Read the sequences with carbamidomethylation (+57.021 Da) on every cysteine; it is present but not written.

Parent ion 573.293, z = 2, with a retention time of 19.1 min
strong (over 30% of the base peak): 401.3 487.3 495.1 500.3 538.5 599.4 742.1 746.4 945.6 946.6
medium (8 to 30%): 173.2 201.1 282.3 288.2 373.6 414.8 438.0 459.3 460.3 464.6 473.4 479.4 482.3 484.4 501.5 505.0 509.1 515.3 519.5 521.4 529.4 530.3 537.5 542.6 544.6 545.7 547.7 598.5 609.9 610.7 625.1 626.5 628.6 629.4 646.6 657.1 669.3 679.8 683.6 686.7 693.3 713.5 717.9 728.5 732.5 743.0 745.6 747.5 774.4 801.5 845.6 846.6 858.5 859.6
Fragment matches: {"y3": 401.3, "y4": 500.3, "y5": 599.4, "y7": 801.5, "y8": 858.5, "y9": 945.6, "y9²⁺": 473.4, "b2": 201.1, "b3": 288.2, "b8": 745.6, "y4-H2O": 482.3, "b6-H2O": 529.4, "a2": 173.2, "y9 13C": 946.6}
Candidate: SISGDSVVSER[Label:13C(6)15N(4)], probability 0.99
Theoretical neutral mass: 1144.5599 Da; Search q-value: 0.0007; Measured neutral mass: 1144.571 Da

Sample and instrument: In terms of species, the sample is from Mus musculus. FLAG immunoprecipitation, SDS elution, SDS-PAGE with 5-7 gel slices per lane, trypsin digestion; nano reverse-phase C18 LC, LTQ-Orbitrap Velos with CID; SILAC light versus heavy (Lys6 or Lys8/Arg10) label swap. Experimental condition: material: embryonic stem cells; silac mix: empty vector IP (light) vs Tet1 FLAG IP (heavy). Protease used: trypsin. Measured on LTQ Orbitrap Velos (CID). Fragment tolerance: 0.5 m/z.